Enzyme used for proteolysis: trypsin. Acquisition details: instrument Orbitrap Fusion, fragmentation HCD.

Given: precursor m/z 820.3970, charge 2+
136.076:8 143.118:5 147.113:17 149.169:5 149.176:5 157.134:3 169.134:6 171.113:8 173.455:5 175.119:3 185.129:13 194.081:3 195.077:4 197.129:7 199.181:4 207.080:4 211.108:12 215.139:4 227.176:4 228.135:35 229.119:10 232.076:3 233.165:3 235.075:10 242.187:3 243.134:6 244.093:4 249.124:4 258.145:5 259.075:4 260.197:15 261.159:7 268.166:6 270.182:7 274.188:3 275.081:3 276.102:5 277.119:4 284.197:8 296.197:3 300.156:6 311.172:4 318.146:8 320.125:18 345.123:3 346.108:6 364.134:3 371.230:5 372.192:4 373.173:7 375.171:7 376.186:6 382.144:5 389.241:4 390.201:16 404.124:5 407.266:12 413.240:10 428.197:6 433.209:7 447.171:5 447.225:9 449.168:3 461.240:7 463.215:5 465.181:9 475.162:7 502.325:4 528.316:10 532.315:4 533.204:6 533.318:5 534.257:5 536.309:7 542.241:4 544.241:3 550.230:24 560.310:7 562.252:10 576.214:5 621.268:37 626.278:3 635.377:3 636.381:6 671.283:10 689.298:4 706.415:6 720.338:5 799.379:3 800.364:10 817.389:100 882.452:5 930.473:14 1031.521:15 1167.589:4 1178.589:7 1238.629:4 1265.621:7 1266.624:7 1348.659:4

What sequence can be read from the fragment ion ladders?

The precursor's neutral mass is 1638.779 Da, given m/z 820.3970 and charge 2+.

y series, read from the C-terminus, starting from water plus a proton (19.018):
y1 147.113: +128.095 = K
y3 390.201: +243.088 = a gap that fits D + Q, or E + N, or G + W (order open)
y4 550.230: +160.029 = C(+57.02)
y5 621.268: +71.038 = A
y6 720.338: +99.070 = V
y7 817.389: +97.051 = P
y8 930.473: +113.084 = L/I
y9 1031.521: +101.048 = T
y10 1178.589: +147.068 = F
y11 1265.621: +87.032 = S
Beyond the last y ion, up to the whole peptide (MH+): 374.17 = a gap of unknown composition

b ions: N-terminus first, starting mass one proton (1.007):
b2 228.135: +227.128 = a gap that fits A + R, or L/I + N, or Q + V (order open)
b3 375.171: +147.036 = M(+15.99)

From these steps alone: [gap 227.128]M(+15.99)SFTLPVAC(+57.02)[gap 243.088]K. Mass does not tell L from I, so L stands for either.

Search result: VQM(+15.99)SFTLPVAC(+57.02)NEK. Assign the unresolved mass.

VQ accounts for the 227.128 gap (calc. 227.127).
NE accounts for the 243.088 gap (calc. 243.086).
Whole peptide: calculated 1638.775 Da, measured 1638.779.

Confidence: 99%
What each peak is: int. VA-CO (143.118), y1 (147.113), int. PV-CO (169.134), int. VA (171.113), int. PV (197.129), int. M(+15.99)S-CO (207.080), b2-NH3 (211.108), int. TL (215.139), b2 (228.135), int. AC(+57.02) (232.076), int. M(+15.99)S (235.075), int. NE (244.093), int. FT (249.124), y2-H2O (258.145), int. PVA (268.166), int. C(+57.02)N (275.081), int. QM(+15.99) (276.102), b3-CH4SO (311.172), int. M(+15.99)SF-H2O (364.134), y3-H2O (372.192), y3-NH3 (373.173), b3 (375.171), int. M(+15.99)SF (382.144), y3 (390.201), int. C(+57.02)NE (404.124), int. PVAC(+57.02) (428.197), int. AC(+57.02)NE (475.162), y4-NH3 (533.204), int. PVAC(+57.02)N (542.241), y4 (550.230), y5 (621.268), int. PVAC(+57.02)NE (671.283), y6 (720.338), y7-H2O (799.379), y7-NH3 (800.364), y7 (817.389), y8 (930.473), y9 (1031.521), y10 (1178.589), y11 (1265.621), y11 13C (1266.624), y12-CH4SO (1348.659)